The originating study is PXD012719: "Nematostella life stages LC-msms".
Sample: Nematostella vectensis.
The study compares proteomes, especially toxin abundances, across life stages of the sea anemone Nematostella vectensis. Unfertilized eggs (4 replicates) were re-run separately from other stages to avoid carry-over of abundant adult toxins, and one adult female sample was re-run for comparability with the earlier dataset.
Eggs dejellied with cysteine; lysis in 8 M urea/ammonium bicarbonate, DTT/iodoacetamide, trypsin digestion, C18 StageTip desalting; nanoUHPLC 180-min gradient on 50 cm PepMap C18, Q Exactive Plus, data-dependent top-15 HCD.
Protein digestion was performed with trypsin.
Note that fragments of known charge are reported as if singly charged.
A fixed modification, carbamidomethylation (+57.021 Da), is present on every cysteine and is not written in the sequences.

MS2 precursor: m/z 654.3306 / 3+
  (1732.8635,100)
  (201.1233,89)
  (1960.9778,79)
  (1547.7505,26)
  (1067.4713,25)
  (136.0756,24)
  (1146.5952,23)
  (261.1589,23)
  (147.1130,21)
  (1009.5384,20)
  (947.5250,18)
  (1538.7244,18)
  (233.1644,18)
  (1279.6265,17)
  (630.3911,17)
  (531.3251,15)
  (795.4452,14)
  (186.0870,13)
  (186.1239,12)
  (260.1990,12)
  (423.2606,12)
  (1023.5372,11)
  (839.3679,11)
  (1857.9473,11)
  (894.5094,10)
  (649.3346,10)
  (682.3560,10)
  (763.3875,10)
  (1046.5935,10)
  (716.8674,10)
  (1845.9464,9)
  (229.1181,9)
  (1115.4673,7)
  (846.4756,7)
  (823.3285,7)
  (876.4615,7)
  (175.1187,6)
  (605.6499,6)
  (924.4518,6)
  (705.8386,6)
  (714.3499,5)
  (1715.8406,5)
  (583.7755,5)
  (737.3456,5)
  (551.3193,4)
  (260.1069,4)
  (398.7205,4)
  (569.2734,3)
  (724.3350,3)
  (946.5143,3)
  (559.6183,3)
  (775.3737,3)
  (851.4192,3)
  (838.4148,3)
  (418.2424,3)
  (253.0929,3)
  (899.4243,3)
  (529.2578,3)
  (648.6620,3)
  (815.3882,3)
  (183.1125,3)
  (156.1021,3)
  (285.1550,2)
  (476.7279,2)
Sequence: DIGKDSQAHDVLMQYLK [99%]
Mods: none
Theoretical neutral mass: 1959.9724 Da
Share of listed intensity explained: 69%
Bond coverage: 13 of 16
Taxon: Nematostella vectensis
Order not shown by the fragments: G3-K4, S6-A8
Peak annotations:
136.0756,immonium Y
147.1130,y1
186.1239,internal GK
201.1233,a2
229.1181,b2
253.0929,internal HD
260.1069,internal MQ
260.1990,y2
423.2606,y3
476.7279,b9++
529.2578,b5
551.3193,y4
583.7755,b11++
648.6620,precursor-NH3+++
682.3560,y5
705.8386,b13++
716.8674,y12++
795.4452,y6
815.3882,b8
894.5094,y7
899.4243,b16-NH3++
1009.5384,y8
1067.4713,b10
1146.5952,y9
1279.6265,b12
1538.7244,b14
1547.7505,y13
1715.8406,y15-NH3
1732.8635,y15
1845.9464,y16
1960.9778,precursor